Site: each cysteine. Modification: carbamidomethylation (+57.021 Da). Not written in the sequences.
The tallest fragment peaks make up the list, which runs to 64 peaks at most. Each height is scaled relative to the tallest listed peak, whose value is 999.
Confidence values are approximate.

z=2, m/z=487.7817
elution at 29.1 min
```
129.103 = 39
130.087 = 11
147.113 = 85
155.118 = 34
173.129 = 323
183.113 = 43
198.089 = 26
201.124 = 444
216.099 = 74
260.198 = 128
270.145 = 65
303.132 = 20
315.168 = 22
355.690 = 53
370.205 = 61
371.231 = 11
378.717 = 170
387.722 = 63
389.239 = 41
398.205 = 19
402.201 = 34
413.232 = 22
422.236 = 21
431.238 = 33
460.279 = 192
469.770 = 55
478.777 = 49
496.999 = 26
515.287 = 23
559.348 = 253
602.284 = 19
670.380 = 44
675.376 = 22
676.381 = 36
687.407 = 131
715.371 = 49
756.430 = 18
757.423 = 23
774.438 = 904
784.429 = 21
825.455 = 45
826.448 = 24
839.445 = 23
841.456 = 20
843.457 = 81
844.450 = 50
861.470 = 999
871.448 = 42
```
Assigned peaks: 129.103 y1-H2O; 130.087 y1-NH3; 147.113 y1; 173.129 a2; 183.113 b2-H2O; 198.089 internal SQ-H2O; 201.124 b2; 216.099 internal SQ; 260.198 y2; 270.145 b3-H2O; 303.132 internal SSQ; 315.168 internal SQV; 371.231 y3-H2O; 378.717 y7-H2O 2+; 387.722 y7 2+; 389.239 y3; 398.205 b4-H2O; 402.201 internal SSQV; 422.236 y8-H2O 2+; 431.238 y8 2+; 460.279 y4; 478.777 p-H2O 2+; 515.287 b5; 559.348 y5; 670.380 y6-NH3; 687.407 y6; 715.371 b7; 756.430 y7-H2O; 774.438 y7; 843.457 y8-H2O; 844.450 y8-NH3; 861.470 y8
Ranked matches:
- ISSQVAELK, 0.99
PTMs: none; Elemental formula: C42H75N11O15; Mass error: +4.5 ppm; Backbone bonds with an ion: 8 of 8; Observed mass: 973.549 Da

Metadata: Taxon: Homo sapiens. Fragmentation was done with HCD.